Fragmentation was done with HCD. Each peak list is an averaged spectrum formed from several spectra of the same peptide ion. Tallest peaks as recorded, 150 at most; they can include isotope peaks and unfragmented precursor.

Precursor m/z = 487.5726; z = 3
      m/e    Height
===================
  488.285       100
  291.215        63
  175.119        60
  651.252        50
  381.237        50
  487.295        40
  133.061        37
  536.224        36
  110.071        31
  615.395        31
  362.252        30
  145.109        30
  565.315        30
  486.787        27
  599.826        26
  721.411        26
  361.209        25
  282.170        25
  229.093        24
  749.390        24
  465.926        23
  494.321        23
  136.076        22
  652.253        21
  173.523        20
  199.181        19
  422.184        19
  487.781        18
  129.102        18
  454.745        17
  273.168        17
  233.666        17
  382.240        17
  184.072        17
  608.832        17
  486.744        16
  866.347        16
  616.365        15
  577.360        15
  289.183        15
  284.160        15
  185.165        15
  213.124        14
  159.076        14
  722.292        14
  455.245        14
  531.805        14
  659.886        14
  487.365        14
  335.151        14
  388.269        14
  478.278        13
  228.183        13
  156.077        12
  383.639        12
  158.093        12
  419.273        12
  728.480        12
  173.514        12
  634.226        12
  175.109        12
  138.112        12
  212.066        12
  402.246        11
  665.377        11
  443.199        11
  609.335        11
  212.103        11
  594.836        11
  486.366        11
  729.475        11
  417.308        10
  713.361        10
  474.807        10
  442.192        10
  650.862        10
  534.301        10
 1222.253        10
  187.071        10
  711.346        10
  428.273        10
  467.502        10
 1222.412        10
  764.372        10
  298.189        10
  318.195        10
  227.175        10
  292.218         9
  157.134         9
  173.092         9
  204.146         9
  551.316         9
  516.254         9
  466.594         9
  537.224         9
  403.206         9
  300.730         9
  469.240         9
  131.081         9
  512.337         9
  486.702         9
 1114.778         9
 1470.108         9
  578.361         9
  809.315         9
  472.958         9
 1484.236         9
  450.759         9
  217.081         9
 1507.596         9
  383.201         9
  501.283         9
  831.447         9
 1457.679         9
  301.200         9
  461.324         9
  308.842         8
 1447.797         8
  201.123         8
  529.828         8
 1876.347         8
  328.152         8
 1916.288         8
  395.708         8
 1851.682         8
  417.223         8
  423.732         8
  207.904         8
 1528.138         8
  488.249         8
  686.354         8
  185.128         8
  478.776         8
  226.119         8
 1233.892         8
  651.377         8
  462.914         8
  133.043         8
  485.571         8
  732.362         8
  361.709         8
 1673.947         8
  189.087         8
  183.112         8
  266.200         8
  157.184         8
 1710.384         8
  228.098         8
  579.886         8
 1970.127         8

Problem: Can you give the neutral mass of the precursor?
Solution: In daltons, 1459.696, from (m/z − 1.00728) × 3.

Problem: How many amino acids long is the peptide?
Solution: Residues: 12.

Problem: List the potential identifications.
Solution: [iTRAQ4plex]-HVLTGSADNSC[Carbamidomethyl]R
Conf.: confident, 99%
Alternative assignments: n/a

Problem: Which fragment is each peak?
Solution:
y1 175.119
y5 651.252
b2 381.237
y4 536.224
imm. H 110.071
tag ion 145.109
b6-18 721.411
b6-18^2 361.209
b1 282.170
b3 494.321
y5 M+1 652.253
y3 422.184
b2 M+1 382.240
y8 866.347
b4-18 577.360
b4-18^2 289.183
y6 722.292
y2 335.151
y1-17 158.093
y5-17 634.226
b4^2 298.189
y4 M+1 537.224
b4-18 M+1 578.361
y7 809.315
imm. C(cam) 133.043
b6-18^2 M+1 361.709

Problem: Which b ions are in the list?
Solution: b1, b2, b3 and b4.

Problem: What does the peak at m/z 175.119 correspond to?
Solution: The m/z 175.119 peak is y1, meaning the last residue (R), charge 1+.

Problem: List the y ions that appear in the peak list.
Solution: y1, y2, y3, y4, y5, y6, y7 and y8.